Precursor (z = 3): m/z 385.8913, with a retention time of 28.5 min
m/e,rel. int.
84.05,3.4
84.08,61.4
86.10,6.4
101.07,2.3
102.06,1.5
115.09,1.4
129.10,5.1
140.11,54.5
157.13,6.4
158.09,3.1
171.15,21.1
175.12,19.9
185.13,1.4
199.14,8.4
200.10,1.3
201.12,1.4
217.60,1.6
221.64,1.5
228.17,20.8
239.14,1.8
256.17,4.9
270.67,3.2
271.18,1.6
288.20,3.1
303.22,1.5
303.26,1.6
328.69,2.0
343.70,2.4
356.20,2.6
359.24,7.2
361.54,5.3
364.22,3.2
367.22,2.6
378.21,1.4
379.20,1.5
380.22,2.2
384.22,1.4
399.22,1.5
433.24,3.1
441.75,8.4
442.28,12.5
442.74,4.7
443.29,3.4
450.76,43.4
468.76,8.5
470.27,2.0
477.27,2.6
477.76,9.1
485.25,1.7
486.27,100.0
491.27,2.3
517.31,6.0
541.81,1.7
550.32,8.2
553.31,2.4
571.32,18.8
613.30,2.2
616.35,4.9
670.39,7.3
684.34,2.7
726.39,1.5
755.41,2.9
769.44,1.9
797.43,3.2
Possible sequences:
#1 K(prop)AQREQAIR (confidence 0.70)
#2 (prop)-KAQREQAIR (confidence 0.20)
From protein: Large ribosomal subunit protein eL24 (RPL24, P83731)
Location: 102-110
Assigned peaks under the best match: imm E-H2O 84.05, imm L/I 86.10, imm Q 101.07, imm E 102.06, a1 157.13, y1-NH3 158.09, y1 175.12, int AI 185.13, int AQ 200.10, a2 228.17, b2-NH3 239.14, b2 256.17, b4++ 270.67, y2-NH3 271.18, y2 288.20, int AQR 356.20, y3 359.24, y6-NH3++ 378.21, prec-NH3+++ 380.22, b3 384.22, b6++ 399.22, y7-H2O++ 441.75, y7++ 450.76, y4-NH3 470.27, y8-H2O++ 477.27, y8-NH3++ 477.76, y8++ 486.27, y5 616.35, y6-NH3 755.41, a6 769.44, b6 797.43

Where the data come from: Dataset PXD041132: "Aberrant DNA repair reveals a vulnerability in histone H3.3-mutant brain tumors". The origin of the sample is Homo sapiens. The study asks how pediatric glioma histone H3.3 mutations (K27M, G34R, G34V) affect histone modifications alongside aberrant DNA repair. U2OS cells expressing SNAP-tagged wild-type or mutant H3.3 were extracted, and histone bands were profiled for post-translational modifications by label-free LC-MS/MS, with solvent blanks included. For digestion, trypsin was used. Peptides were fragmented with HCD and the spectra were recorded on Q Exactive HF.